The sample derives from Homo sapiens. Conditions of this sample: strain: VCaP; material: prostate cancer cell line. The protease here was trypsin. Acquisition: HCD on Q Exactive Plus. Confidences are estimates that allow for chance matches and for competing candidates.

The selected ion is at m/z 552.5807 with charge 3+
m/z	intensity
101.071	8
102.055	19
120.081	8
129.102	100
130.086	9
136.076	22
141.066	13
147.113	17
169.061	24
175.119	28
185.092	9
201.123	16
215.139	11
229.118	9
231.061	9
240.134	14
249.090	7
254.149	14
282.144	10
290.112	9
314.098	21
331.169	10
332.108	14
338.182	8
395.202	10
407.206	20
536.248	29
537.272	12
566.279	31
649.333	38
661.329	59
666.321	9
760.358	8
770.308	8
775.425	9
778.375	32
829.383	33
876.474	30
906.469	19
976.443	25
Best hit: M[+15.9949]EDETQKELETMR [99%]
Modified residues: oxidation on M1; Elemental formula: C65H110N18O28S2; Calculated monoisotopic mass: 1654.7178 Da; Precursor error: +1.5 ppm; Explained intensity: 27%; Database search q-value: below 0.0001; Organism: Homo sapiens; Precursor neutral mass: 1654.720 Da; Order not fixed by the main ion series: M1-Q6, T11-M12
Identified fragments: 175.119 = y1; 407.206 = y3; 536.248 = y4; 649.333 = y5; 778.375 = y6; 906.469 = y7; 760.358 = y6-H2O; 249.090 = a2; 101.071 = imm Q; 102.055 = imm E